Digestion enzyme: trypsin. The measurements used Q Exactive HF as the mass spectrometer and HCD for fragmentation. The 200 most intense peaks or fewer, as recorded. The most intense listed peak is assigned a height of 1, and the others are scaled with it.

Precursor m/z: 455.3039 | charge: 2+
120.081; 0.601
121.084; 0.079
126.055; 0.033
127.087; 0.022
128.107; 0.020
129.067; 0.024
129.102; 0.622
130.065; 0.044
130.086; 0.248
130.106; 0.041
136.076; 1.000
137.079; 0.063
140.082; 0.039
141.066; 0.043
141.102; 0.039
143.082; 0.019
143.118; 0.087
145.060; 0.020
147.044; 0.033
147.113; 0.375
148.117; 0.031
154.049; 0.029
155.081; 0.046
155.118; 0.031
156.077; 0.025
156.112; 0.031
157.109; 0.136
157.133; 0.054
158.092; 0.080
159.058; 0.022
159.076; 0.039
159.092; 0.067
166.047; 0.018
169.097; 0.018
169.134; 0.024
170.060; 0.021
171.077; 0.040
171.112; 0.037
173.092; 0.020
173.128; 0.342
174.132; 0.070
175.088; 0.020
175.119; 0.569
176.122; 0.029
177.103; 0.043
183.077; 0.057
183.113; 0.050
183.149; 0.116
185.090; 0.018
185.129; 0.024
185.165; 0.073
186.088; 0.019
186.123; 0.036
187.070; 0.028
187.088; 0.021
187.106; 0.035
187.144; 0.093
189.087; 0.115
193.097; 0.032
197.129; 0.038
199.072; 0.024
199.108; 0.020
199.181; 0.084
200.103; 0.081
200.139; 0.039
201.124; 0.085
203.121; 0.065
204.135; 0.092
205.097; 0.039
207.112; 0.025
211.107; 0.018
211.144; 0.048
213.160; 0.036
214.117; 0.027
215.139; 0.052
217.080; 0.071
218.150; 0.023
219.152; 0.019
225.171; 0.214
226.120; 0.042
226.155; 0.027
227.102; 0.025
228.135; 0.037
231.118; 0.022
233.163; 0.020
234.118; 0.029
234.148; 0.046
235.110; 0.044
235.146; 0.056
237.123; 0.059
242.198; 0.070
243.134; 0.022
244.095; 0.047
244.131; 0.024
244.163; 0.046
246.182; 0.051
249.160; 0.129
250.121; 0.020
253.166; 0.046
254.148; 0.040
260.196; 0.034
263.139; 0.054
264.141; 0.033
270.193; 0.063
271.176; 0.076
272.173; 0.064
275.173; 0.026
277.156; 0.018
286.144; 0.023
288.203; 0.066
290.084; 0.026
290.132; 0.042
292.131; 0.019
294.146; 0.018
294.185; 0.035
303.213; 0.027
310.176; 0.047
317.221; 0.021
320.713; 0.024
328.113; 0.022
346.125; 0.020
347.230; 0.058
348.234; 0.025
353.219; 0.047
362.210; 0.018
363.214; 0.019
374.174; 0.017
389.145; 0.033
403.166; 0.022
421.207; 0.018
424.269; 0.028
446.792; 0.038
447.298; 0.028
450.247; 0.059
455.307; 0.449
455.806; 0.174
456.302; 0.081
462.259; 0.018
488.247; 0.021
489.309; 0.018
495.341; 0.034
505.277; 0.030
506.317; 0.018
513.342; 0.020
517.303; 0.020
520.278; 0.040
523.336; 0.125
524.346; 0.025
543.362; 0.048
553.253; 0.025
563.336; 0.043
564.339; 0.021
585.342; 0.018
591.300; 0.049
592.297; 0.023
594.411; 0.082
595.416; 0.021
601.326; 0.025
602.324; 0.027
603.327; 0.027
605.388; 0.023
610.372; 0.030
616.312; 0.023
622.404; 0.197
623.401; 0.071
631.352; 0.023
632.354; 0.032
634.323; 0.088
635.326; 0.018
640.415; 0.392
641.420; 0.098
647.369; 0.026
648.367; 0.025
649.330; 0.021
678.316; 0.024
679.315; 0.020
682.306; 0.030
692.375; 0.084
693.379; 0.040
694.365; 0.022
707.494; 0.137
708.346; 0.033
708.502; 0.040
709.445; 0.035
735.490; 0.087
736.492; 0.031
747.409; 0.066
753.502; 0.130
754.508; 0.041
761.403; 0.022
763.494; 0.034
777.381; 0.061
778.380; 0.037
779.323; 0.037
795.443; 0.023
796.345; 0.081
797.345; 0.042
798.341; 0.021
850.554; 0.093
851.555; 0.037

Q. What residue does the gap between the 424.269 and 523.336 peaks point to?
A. Spacing 99.067 -> valine (V), residue mass 99.068.

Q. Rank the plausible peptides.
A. RIPGVVIR
Probability: 99%

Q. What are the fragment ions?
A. 157.109: y1-H2O+, 158.092: y1-NH3+, 175.119: y1+, 176.122: y1+ 13C, 242.198: a2+, 253.166: b2-NH3+, 254.148: int(PGV), 270.193: b2+, 271.176: y2-NH3+, 288.203: y2+, 320.713: y6++, 353.219: int(PGVV), 424.269: b4+, 446.792: parent-NH3++, 455.307: parent++, 455.806: parent++ 13C, 495.341: a5+, 523.336: b5+, 543.362: y5+, 594.411: a6+, 595.416: a6+ 13C, 622.404: b6+, 640.415: y6+, 641.420: y6+ 13C, 707.494: a7+, 708.502: a7+ 13C, 735.490: b7+, 736.492: b7+ 13C, 753.502: y7+, 754.508: y7+ 13C